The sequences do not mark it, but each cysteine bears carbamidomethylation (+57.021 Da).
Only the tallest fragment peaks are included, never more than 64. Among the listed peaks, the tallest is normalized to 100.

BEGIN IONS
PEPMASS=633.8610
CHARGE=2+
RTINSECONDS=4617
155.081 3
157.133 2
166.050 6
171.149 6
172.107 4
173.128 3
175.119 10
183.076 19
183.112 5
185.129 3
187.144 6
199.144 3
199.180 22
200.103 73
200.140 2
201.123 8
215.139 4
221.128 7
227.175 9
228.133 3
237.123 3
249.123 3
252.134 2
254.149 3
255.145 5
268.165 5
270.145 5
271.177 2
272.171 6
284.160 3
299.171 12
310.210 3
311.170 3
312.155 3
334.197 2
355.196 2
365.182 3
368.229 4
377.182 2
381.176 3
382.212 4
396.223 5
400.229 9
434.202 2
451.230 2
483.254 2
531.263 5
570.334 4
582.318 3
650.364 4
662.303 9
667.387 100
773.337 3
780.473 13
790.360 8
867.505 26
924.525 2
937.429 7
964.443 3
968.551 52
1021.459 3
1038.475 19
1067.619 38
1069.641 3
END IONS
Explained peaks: 175.12 [y1 +R] | 272.17 [y2 +P] | 400.23 [y4 +GA] | 570.33 [y6 +GL] | 667.39 [y7 +P] | 334.20 [y7++] | 780.47 [y8 +L] | 968.55 [y10 +TS] | 1067.62 [y11 +V] | 200.10 [b2 +AQ] | 299.17 [b3 +V] | 255.15 [y2-NH3] | 650.36 [y7-NH3] | 183.08 [b2-NH3] | 382.21 [b4-H2O] | 582.32 [b6-H2O] | 172.11 [a2] | 271.18 [a3] | 155.08 [int(PG)] | 173.13 [int(VT-CO)] | 183.11 [int(VT-H2O)] | 200.14 [int(QV-CO)] | 201.12 [int(VT)] | 228.13 [int(QV)] | 268.17 [int(LPG)] | 355.20 [int(SLPG)] | 396.22 [int(PGLGA)]
Best match: AQVTSLPGLGAPR
Confidence in the match: confident
PTMs: none; Elemental formula: C55H95N17O17; Monoisotopic mass: 1265.7092 Da; Mass error: -1.4 ppm; Intensity explained: 67%; Bond coverage: 8 of 12; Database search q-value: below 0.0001; Protein match: ABC transporter, permease protein (SPO1496, Q5LTB8); Protein positions: 104-116; Species: Ruegeria pomeroyi; Neutral mass: 1265.707 Da; Residues whose order the peaks leave open: A1-Q2, T4-S5, G8-L9, G10-A11
Likely co-fragmented peptide: IITFQMNQNR [z=2] - 227.18 [b2] | 531.26 [y4] | 662.30 [y5] | 790.36 [y6] | 937.43 [y7] | 1038.48 [y8]

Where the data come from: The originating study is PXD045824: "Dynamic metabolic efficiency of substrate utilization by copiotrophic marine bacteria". Organisms in this study: Alteromonas macleodii and Ruegeria pomeroyi DSS-3. Recorded for this sample: strain: DSS-3; material: cells; medium: acetate. Cleavage enzyme: trypsin. Run on Orbitrap Fusion.